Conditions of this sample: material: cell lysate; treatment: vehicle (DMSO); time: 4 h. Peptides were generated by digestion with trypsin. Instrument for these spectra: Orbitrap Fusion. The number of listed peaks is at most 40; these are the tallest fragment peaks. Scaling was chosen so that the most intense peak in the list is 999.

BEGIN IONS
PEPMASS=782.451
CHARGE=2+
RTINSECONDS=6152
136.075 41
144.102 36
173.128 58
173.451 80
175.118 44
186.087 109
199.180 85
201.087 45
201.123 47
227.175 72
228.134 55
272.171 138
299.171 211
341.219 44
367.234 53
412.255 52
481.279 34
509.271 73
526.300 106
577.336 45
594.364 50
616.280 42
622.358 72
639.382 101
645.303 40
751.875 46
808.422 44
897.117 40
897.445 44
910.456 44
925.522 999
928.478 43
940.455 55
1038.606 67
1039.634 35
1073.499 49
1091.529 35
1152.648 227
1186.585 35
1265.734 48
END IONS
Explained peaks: 175.118 -> y1, 186.087 -> b2, 199.180 -> int(LI-CO), 227.175 -> int(LI), 228.134 -> int(NL), 299.171 -> b3, 341.219 -> int(NLI), 412.255 -> b4, 509.271 -> b5-NH3, 526.300 -> b5, 622.358 -> b6-NH3, 639.382 -> b6, 925.522 -> y9, 1038.606 -> y10, 1152.648 -> y11, 1265.734 -> y12
Top candidate: ANLINIPQGAQVGIR
Confidence in the match: 90%
Modifications: none
Explained intensity: 67%
From protein: Polysaccharide deacetylase family protein (WMQ36_04065, A0ABV1D162)
Neutral mass: 1562.887 Da
Order not shown by the fragments: A1-N2, P7-I14